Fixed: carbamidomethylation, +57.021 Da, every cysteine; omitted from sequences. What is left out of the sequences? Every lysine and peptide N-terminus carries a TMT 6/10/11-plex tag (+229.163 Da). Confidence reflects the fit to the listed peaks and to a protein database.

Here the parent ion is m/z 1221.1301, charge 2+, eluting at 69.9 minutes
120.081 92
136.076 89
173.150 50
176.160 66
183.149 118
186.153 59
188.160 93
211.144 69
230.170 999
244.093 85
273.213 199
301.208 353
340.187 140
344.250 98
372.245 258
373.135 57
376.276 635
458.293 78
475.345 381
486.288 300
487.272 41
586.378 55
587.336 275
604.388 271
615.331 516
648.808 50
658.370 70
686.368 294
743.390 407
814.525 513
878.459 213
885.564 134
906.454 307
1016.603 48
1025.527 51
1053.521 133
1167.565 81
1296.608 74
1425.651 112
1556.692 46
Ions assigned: [(120.081, "immonium F"), (136.076, "immonium Y"), (183.149, "PI-CO internal"), (211.144, "PI internal"), (230.170, "intact tag"), (244.093, "NE internal"), (273.213, "a1"), (301.208, "b1"), (340.187, "PIE internal"), (344.250, "a2"), (372.245, "b2"), (373.135, "NEE internal"), (376.276, "y1"), (458.293, "a3"), (475.345, "y2"), (486.288, "b3"), (586.378, "y3-H2O"), (587.336, "a4"), (604.388, "y3"), (615.331, "b4"), (658.370, "a5"), (686.368, "b5"), (743.390, "b6"), (814.525, "y5"), (878.459, "a7"), (885.564, "y6"), (906.454, "b7"), (1016.603, "y7"), (1025.527, "a8"), (1053.521, "b8"), (1167.565, "b9"), (1296.608, "b10"), (1425.651, "b11"), (1556.692, "b12")]
Matches:
1. AANEAGYFNEEMAPIEVK - confident, 99%
Mass error: +4.4 ppm; Intensity explained: 95%; Protein: 3-ketoacyl-CoA thiolase, mitochondrial (Acaa2, Q8BWT1); Organism: Mus musculus; Measured neutral mass: 2440.246 Da

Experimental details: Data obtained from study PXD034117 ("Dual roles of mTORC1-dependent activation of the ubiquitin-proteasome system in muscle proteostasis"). Sample species: Mus musculus. Recorded for this sample: material: skeletal muscle. enzyme=trypsin. Mass spectrometer used: Q Exactive HF.